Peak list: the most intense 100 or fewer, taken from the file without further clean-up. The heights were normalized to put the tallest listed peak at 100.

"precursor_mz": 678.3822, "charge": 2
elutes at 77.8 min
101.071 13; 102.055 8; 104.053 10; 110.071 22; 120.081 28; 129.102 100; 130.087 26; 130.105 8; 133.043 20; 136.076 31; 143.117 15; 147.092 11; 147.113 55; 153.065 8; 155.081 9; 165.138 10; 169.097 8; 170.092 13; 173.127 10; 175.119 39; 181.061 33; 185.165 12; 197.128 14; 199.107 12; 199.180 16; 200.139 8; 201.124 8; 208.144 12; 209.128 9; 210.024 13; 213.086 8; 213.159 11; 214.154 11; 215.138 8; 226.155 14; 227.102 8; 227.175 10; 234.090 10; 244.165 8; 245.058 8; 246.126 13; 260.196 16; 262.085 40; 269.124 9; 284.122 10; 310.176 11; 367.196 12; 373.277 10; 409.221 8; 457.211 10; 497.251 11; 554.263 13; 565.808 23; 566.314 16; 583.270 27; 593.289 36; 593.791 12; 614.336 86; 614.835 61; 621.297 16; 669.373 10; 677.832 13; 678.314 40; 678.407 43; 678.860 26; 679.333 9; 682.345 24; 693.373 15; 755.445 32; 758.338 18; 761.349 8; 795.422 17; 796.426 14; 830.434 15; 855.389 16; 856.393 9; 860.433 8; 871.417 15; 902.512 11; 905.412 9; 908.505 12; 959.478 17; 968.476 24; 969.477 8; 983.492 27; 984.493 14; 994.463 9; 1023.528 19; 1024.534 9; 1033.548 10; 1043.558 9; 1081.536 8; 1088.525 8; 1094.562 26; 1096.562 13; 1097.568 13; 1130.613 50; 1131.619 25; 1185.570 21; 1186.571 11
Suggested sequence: KPPMLDTAEIIK [0.99]
Mods: none | Molecular formula: C61H106N14O18S | Monoisotopic mass: 1354.7530 Da | Precursor error: -2.3 ppm | Intensity explained: 37% | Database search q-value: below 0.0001
Peak annotations: immonium E at 102.055; immonium M at 104.053; y1-H2O at 129.102; y1-NH3 at 130.087; y1-H2O 13C at 130.105; y1 at 147.113; b2-H2O at 208.144; b2-NH3 at 209.128; b2 at 226.155; y2 at 260.196; y3 at 373.277; internal PMLD at 457.211; internal PPMLD at 554.263; y10²⁺ at 565.808; y10²⁺ 13C at 566.314; y11²⁺ at 614.336; y11²⁺ 13C at 614.835; prec-H2O²⁺ at 669.373; b6 at 682.345; y8 at 902.512; b9 at 983.492; b9 13C at 984.493; y9 at 1033.548; b10 at 1096.562; b10 13C at 1097.568; y10 at 1130.613; y10 13C at 1131.619

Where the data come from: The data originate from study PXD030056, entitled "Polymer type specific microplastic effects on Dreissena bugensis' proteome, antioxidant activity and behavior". Origin (species): Dreissena rostriformis bugensis. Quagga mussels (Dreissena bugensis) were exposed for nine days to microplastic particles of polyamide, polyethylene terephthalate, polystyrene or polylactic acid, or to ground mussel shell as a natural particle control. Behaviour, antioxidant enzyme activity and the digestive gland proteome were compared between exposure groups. Recorded for this sample: material: digestive gland. The protease here was trypsin. Mass spectrometer: Q Exactive HF-X.